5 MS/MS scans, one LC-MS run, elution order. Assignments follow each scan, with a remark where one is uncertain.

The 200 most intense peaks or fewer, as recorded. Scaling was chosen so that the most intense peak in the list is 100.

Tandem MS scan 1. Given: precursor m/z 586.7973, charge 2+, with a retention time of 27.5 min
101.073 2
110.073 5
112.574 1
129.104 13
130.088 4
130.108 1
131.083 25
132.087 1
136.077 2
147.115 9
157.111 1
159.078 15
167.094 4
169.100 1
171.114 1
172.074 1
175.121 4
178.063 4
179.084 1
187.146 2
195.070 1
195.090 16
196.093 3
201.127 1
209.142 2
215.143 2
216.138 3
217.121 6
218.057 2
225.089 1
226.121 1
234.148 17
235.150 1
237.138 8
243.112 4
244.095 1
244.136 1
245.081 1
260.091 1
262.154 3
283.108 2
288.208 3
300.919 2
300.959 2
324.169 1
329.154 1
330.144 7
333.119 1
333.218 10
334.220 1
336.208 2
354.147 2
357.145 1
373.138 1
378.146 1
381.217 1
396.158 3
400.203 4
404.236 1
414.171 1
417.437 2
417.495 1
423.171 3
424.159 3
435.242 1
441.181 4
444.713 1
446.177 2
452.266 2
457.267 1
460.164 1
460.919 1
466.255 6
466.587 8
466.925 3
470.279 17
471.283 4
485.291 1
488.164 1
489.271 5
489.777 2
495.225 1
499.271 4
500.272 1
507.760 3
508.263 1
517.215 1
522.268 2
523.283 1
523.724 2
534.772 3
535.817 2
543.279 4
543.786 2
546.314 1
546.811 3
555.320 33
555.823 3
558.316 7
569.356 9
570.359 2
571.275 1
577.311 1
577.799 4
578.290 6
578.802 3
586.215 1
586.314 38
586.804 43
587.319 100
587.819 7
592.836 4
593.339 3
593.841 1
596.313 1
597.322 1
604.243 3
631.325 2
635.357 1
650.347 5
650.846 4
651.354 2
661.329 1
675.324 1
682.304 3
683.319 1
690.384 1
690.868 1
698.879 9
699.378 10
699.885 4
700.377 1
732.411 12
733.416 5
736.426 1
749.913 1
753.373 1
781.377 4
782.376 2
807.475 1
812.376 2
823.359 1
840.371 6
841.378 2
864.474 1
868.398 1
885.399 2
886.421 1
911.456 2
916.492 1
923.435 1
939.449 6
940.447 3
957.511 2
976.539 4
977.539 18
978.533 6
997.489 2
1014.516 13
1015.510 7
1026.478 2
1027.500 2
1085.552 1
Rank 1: SANGQ[-17.0265]YVHVSK (prob. 0.65); else SAN[-17.0265]GQYVHVSK (prob. 0.10); else something else (prob. 0.25)
Assignments under the best match:
110.073  imm. H
129.104  y1-H2O
130.088  y1-NH3
130.108  y1-H2O M+1
131.083  a2
132.087  a2 M+1
136.077  imm. Y
147.115  y1
159.078  b2
216.138  y2-H2O
217.121  y2-NH3
234.148  y2
235.150  y2 M+1
243.112  int(ANG)
283.108  int(NGQ[-17.0265])
324.169  int(HVS)
330.144  b4
333.218  y3
334.220  y3 M+1
336.208  int(VHV)
354.147  int(ANGQ[-17.0265])
400.203  int(YVH)
423.171  b5-H2O
441.181  b5
452.266  y4-H2O
470.279  y4
471.283  y4 M+1
499.271  int(YVHV)
500.272  int(YVHV) M+1
507.760  y9^2
508.263  y9^2 M+1
543.279  y10^2
604.243  b6
732.411  y6
733.416  y6 M+1
812.376  a8
840.371  b8
841.378  b8 M+1
939.449  b9
940.447  b9 M+1
997.489  y9-NH3
1014.516  y9
1026.478  b10
1085.552  y10

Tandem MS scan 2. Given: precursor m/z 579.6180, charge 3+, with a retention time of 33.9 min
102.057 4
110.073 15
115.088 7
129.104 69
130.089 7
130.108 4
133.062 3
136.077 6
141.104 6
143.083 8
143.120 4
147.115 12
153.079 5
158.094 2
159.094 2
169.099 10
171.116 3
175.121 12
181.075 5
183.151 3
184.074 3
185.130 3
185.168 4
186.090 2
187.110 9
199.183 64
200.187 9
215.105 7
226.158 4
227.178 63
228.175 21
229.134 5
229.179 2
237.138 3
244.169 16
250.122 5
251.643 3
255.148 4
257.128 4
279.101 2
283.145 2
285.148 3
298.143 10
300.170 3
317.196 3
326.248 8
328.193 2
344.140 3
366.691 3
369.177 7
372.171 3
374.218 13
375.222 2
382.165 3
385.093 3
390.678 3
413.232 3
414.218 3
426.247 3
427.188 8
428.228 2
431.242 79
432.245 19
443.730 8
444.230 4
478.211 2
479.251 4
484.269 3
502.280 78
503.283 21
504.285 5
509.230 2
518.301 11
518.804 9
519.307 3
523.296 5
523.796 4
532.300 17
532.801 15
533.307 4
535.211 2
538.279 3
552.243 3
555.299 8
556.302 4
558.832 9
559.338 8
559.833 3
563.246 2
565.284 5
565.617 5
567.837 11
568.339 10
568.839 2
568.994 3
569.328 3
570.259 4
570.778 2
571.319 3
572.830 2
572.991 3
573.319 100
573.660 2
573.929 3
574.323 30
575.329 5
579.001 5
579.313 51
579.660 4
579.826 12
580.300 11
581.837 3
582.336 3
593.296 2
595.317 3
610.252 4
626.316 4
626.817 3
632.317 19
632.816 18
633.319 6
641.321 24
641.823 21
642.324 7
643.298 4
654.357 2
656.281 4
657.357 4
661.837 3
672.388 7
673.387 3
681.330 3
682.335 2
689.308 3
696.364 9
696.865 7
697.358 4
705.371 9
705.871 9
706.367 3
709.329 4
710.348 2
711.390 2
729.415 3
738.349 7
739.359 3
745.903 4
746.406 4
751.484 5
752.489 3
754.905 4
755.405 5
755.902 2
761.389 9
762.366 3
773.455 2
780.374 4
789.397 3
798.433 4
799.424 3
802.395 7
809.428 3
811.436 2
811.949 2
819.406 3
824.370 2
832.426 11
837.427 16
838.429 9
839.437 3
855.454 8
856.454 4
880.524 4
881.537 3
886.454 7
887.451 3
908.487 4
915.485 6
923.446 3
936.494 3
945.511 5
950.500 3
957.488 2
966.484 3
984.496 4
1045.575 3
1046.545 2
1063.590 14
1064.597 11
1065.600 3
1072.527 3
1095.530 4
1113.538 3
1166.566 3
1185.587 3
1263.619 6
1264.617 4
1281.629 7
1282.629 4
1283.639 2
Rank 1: [+43.0058]-HYAHIDAPGHADYVK (prob. 0.35); else something else (prob. 0.65)
Assignments:
110.073  imm. H
129.104  y1-H2O
130.089  y1-NH3
130.108  y1-H2O M+1
136.077  imm. Y
147.115  y1
153.079  a1
181.075  b1
228.175  y2-H2O
229.179  y2-H2O M+1
344.140  b2
366.691  y6^2
390.678  b6^2
443.730  y8^2
444.230  y8^2 M+1
479.251  y9^2
552.243  b4
595.317  y5
661.837  y12^2
697.358  y13^2
789.397  y7
886.454  y8
887.451  y8 M+1
957.488  y9
1072.527  y10

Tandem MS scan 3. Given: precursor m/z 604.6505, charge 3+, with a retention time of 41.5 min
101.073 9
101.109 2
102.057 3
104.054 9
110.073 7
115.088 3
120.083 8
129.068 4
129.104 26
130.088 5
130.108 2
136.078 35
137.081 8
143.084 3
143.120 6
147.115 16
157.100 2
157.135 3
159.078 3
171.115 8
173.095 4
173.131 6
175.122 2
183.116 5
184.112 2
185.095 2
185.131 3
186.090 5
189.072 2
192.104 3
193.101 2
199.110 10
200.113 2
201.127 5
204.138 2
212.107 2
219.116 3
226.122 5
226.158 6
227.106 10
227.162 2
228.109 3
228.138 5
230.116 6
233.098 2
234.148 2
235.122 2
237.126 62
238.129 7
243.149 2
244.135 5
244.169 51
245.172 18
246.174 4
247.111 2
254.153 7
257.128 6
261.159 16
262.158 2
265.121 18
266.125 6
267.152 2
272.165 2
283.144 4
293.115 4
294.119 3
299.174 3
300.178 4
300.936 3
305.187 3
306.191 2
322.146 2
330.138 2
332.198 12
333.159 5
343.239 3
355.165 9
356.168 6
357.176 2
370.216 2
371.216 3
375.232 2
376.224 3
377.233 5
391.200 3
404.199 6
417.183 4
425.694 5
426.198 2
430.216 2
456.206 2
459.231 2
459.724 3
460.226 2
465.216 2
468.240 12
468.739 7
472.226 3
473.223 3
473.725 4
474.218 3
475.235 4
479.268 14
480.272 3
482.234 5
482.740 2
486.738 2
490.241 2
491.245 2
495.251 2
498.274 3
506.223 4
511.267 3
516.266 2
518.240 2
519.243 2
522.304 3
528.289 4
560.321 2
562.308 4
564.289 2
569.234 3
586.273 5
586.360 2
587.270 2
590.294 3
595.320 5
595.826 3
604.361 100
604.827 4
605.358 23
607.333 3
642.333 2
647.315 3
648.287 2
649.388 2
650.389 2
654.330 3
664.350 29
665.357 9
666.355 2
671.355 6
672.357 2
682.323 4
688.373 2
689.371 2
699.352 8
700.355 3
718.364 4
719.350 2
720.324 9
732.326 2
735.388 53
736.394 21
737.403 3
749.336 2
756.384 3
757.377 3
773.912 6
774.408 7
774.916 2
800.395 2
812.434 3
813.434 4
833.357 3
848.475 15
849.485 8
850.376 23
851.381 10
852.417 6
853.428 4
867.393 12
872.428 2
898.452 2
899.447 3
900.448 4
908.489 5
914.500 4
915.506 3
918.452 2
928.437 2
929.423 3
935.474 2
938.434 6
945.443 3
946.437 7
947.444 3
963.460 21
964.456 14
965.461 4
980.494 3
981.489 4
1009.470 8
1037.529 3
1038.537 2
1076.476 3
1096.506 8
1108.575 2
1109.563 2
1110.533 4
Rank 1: TYGNKGDNLLAGQFANK picked at isotope +1 (prob. 0.99)
Assignments:
101.073  imm. Q
101.109  imm. K
120.083  imm. F
129.068  int(AG)
129.104  y1-H2O
130.088  y1-NH3
130.108  y1-H2O M+1
136.078  imm. Y
137.081  imm. Y M+1
147.115  y1
157.135  int(LA-CO)
185.131  int(LA)
186.090  int(GQ)
219.116  int(FA)
228.138  int(NL)
237.126  a2
238.129  a2 M+1
243.149  y2-H2O
244.135  y2-NH3
247.111  b2-H2O
257.128  int(AGQ)
261.159  y2
265.121  b2
266.125  b2 M+1
322.146  b3
332.198  y3
333.159  int(GQF)
370.216  int(LAGQ)
404.199  int(AGQF)
417.183  b8-NH3^2
425.694  b8^2
426.198  b8^2 M+1
473.725  b9-NH3^2
479.268  y4
480.272  y4 M+1
482.234  b9^2
482.740  b9^2 M+1
564.289  b5
607.333  y5
664.350  y6
665.357  y6 M+1
666.355  y6 M+2
688.373  y13^2
718.364  y7-NH3
735.388  y7
736.394  y7 M+1
737.403  y7 M+2
773.912  y15^2
774.408  y15^2 M+1
774.916  y15^2 M+2
833.357  b8-NH3
848.475  y8
849.485  y8 M+1
850.376  b8
851.381  b8 M+1
935.474  a9
946.437  b9-NH3
947.444  b9-NH3 M+1
963.460  b9
964.456  b9 M+1
965.461  b9 M+2

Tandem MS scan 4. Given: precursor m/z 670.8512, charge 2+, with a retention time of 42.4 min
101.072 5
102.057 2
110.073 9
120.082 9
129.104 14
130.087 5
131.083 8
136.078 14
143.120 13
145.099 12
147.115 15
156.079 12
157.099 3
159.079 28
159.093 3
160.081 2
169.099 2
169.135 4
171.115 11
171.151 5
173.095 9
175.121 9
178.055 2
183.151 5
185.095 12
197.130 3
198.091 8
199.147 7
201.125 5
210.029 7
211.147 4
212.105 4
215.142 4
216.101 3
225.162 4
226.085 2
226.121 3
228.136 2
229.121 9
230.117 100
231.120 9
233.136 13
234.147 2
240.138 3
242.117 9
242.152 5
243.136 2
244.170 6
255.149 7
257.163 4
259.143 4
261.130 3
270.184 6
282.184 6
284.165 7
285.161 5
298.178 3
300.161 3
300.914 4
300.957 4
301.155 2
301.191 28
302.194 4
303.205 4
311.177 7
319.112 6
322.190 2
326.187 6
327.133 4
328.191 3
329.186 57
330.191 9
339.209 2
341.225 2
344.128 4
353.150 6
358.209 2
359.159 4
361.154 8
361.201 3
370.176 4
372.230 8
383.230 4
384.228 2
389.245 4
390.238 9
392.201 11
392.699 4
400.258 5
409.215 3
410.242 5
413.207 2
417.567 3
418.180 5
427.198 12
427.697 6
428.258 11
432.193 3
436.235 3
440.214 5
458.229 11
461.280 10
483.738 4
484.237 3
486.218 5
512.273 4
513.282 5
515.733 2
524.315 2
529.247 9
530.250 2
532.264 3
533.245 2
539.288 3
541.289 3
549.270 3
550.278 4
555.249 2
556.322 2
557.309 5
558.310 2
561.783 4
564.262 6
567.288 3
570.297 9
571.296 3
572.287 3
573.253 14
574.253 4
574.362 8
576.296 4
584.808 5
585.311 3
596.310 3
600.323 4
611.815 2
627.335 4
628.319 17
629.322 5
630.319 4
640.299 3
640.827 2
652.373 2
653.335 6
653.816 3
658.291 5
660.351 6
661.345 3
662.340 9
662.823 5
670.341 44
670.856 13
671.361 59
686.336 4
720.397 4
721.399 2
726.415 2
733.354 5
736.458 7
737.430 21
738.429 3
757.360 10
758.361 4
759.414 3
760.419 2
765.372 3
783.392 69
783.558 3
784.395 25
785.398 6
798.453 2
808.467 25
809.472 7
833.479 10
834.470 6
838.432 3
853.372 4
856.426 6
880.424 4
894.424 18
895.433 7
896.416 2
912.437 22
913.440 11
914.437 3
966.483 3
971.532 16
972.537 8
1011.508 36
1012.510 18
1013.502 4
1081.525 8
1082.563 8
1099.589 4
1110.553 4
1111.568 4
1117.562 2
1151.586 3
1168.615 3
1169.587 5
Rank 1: TAS[-18.0106]QYAYLASGVK (prob. 0.85); else something else (prob. 0.15)
Assignments:
101.072  imm. Q
129.104  y1-H2O
130.087  y1-NH3
136.078  imm. Y
145.099  a2
147.115  y1
173.095  b2
242.117  b3
303.205  y3
353.150  b4-NH3
370.176  b4
372.230  y4-H2O
390.238  y4
461.280  y5
533.245  b5
541.289  y10-H2O^2
574.362  y6
576.296  y11-NH3^2
584.808  y11^2
585.311  y11^2 M+1
611.815  y12-NH3^2
662.340  precursor-NH3^2
670.856  precursor^2
720.397  y7-NH3
721.399  y7-NH3 M+1
737.430  y7
738.429  y7 M+1
808.467  y8
809.472  y8 M+1
880.424  b8
971.532  y9
972.537  y9 M+1
1082.563  y10-NH3
1099.589  y10
1151.586  y11-NH3
1168.615  y11

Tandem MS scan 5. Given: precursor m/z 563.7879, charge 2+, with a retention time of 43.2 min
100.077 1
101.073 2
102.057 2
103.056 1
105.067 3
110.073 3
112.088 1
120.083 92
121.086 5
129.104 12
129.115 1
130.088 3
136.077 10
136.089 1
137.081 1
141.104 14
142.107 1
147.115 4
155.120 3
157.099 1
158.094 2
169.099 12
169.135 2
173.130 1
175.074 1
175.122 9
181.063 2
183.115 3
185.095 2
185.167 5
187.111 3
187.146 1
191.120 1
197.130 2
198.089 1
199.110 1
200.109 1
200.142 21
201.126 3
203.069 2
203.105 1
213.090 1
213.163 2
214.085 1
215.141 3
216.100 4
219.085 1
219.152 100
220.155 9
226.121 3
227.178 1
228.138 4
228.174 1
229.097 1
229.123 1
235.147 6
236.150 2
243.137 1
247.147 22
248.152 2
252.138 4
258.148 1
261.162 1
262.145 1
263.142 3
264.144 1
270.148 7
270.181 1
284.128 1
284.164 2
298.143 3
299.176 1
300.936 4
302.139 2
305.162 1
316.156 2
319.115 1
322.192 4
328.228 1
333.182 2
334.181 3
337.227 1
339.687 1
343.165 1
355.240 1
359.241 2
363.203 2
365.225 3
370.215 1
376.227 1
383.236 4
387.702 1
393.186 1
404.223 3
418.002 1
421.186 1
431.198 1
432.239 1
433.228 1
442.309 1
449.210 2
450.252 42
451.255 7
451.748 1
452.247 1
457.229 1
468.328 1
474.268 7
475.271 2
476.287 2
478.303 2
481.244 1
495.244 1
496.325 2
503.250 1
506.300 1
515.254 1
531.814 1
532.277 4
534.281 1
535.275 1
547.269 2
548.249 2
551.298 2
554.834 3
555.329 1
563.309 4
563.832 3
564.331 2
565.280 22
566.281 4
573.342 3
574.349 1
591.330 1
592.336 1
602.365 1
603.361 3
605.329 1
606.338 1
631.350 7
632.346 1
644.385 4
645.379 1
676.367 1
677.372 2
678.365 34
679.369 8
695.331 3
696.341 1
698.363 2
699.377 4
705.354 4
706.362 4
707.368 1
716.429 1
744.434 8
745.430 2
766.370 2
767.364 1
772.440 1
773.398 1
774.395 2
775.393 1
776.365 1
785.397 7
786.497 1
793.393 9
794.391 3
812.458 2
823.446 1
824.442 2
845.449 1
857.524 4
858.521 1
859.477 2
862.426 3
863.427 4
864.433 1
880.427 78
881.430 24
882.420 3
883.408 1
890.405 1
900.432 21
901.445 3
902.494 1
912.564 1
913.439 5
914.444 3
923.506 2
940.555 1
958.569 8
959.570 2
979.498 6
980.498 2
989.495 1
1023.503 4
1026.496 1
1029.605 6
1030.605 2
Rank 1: FVSDLN[+0.9840]QFR (prob. 0.99)
Assignments:
101.073  imm. Q
112.088  imm. R-NH3
120.083  imm. F
121.086  imm. F M+1
129.115  imm. R
158.094  y1-NH3
169.099  int(VS-H2O)
175.074  int(SD-CO)
175.122  y1
187.111  int(VS)
201.126  int(DL-CO)
203.069  int(SD)
219.152  a2
220.155  a2 M+1
229.123  int(DL)
247.147  b2
248.152  b2 M+1
284.128  int(VSD-H2O)
298.143  int(SDL-H2O)
302.139  int(VSD)
305.162  y2-NH3
316.156  int(SDL)
322.192  y2
334.181  b3
339.687  y5^2
431.198  b4-H2O
432.239  y3-H2O
433.228  y3-NH3
449.210  b4
450.252  y3
451.255  y3 M+1
481.244  y8-H2O^2
547.269  y4-H2O
548.249  y4-NH3
678.365  y5
679.369  y5 M+1
776.365  y6-NH3
793.393  y6
794.391  y6 M+1
880.427  y7
881.430  y7 M+1
979.498  y8
980.498  y8 M+1

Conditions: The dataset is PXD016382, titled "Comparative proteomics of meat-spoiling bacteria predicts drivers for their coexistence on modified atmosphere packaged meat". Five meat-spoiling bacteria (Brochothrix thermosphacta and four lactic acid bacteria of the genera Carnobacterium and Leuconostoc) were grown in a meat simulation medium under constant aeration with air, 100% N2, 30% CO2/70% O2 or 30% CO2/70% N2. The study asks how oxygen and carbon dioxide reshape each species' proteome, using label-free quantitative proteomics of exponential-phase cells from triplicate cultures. Conditions of this sample: material: bacterial cells; medium: meat simulation medium; time: exponential growth phase. Protease for the digest: trypsin. MS/MS on Q Exactive HF-X, fragmentation by HCD.